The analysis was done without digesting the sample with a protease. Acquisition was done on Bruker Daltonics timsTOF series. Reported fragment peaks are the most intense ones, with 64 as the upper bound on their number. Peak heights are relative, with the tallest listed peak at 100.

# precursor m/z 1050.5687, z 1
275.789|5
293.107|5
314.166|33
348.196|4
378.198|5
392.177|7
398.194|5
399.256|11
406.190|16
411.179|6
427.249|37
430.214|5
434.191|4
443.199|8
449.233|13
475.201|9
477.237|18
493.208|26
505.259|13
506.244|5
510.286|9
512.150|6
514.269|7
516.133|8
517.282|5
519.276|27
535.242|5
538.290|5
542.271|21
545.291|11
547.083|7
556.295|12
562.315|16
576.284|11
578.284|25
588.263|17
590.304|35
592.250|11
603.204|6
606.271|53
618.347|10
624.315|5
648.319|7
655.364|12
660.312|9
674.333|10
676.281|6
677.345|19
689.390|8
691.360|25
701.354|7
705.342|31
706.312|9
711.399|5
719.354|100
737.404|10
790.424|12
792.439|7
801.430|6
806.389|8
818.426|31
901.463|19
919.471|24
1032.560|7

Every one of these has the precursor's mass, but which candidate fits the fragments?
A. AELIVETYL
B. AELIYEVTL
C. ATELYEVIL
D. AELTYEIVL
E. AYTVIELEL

B. The b and y ions that match come to 6 for A, 8 for B, 3 for C, 4 for D and 3 for E.

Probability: 99%
Ions assigned:
719.354 b6
427.249 b4
590.304 b5
314.166 b3
818.426 b7
519.276 ELIY internal
691.360 a6
919.471 b8
901.463 b8-H2O
406.190 IYE internal
562.315 a5
505.259 IYEV internal
790.424 a7
399.256 a4
737.404 y6
392.177 YEV internal
701.354 b6-H2O
1032.560 p-H2O
624.315 y5